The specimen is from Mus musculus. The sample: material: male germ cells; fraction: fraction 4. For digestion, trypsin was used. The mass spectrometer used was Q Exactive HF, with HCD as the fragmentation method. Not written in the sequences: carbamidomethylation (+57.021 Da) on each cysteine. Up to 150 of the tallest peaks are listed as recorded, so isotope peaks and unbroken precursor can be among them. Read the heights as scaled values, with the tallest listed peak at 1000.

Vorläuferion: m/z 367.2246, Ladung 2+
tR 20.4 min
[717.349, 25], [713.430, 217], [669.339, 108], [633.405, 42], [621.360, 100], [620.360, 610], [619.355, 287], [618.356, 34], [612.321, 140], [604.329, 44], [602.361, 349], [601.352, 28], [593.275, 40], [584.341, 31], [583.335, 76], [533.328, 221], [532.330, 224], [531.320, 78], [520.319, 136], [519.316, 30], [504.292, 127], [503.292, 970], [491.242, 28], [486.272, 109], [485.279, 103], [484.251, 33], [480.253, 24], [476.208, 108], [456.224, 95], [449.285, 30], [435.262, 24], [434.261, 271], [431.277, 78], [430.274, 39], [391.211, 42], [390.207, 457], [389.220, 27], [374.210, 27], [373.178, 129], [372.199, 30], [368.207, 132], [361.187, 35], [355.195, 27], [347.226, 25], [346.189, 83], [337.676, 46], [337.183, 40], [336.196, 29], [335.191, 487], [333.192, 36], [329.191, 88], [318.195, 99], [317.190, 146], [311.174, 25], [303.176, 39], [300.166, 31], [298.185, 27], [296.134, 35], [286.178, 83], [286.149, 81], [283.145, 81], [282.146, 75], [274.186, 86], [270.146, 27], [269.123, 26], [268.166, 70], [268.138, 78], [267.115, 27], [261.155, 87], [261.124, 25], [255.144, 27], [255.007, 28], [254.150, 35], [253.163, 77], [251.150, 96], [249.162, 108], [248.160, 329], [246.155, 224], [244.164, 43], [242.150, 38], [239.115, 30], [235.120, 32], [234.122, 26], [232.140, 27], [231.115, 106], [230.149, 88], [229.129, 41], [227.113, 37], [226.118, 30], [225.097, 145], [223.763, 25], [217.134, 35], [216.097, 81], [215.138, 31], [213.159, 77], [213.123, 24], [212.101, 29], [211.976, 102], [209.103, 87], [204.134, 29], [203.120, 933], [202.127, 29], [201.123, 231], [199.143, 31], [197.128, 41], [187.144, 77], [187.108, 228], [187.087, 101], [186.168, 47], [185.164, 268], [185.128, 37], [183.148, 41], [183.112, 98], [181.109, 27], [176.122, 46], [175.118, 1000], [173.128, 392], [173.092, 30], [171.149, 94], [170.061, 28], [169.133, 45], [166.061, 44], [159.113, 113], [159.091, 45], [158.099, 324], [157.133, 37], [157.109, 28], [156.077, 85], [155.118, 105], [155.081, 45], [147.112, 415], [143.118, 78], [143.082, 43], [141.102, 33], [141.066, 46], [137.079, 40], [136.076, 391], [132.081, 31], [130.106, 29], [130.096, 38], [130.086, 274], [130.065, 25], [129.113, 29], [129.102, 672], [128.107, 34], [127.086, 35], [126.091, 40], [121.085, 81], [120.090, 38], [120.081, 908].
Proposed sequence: ISVVSTK 0.98
Modified residues: none; Molecular formula: C32H60N8O11; Protein: Apoptotic chromatin condensation inducer 1 (Acin1, B8JJ92); Protein positions: 67-73; Taxon: Mus musculus; Observed mass: 732.435 Da
Peak identities: 129.102 (y1-H2O), 620.360 (y6), 335.191 (y3), 147.112 (y1), 173.128 (a2), 248.160 (y2), 130.086 (y1-NH3), 434.261 (y4), 201.123 (b2), 249.162 (y2 13C), 621.360 (y6 13C), 183.112 (b2-H2O), 230.149 (y2-H2O), 286.178 (internal SVV), 268.166 (internal SVV-H2O), 336.196 (y3 13C), 202.127 (b2 13C), 435.262 (y4 13C)